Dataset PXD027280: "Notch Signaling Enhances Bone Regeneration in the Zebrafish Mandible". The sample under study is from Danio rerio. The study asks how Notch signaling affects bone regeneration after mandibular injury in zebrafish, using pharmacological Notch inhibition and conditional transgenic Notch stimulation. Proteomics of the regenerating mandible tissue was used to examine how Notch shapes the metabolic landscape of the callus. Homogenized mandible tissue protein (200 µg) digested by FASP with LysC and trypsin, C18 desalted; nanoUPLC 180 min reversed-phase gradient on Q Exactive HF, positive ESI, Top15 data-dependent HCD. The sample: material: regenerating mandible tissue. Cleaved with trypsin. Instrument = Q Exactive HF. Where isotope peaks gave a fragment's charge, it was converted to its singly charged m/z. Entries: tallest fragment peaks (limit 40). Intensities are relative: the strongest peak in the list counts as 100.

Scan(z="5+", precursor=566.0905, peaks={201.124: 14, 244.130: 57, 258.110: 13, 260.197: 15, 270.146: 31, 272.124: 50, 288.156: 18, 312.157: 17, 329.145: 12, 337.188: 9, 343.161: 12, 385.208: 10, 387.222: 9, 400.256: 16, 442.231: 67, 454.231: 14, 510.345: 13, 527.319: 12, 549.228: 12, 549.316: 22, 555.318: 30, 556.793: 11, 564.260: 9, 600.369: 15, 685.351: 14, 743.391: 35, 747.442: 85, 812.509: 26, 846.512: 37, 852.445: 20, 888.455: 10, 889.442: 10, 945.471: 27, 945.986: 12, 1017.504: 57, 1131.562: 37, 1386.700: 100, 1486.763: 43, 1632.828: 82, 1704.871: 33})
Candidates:
1) [Carbamidomethyl]-DVLGIEGPVDAAFVC[Carbamidomethyl]EDHHVVHIIK | low
2) D[Carbamidomethyl]VLGIEGPVDAAFVC[Carbamidomethyl]EDHHVVHIIK | very low
Same sequence; the site is what is uncertain.
Measured neutral mass: 2825.416 Da
Fragment annotation (best match):
244.130 → a2
258.110 → internal-DAA
260.197 → y2
272.124 → b2
312.157 → internal-PVD
385.208 → b3
442.231 → b4
454.231 → internal-PVDAA
510.345 → y4
527.319 → a5
549.316 → y9++
555.318 → b5
685.351 → y11-NH3++
743.391 → y12++
852.445 → y14++
945.471 → y16++
1386.700 → y11
1632.828 → y13